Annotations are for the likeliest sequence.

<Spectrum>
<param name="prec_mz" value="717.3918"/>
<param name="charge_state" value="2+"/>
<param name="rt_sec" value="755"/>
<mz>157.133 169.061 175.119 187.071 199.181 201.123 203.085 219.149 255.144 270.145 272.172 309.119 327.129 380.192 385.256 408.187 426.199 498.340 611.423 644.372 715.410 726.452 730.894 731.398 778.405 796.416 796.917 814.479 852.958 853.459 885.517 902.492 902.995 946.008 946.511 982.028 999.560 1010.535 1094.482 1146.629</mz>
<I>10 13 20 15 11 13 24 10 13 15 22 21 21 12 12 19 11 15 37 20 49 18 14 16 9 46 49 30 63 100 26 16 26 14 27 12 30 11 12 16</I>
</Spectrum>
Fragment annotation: 175.119 (y1); 644.372 (y6); 715.410 (y7); 814.479 (y8); 885.517 (y9); 999.560 (y10); 1146.629 (y11); 270.145 (b3-H2O)
Interpretation: SSLFNAVAGLDIAR
Reliability: 0.99
Could also be: none in contention
Elemental formula: C63H104N18O20
Calculated monoisotopic mass: 1432.7674 Da
Error: +1.1 ppm
Matched intensity: 22%
Observed mass: 1432.769 Da

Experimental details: Recorded for this sample: material: bacterial colonies isolated from retail chicken meat; medium: selective agar, microaerobic, 37 °C; extract: whole-cell lysate, in-gel trypsin digest. The peptides come from proteins digested with trypsin. Acquisition instrument: Orbitrap Exploris 240.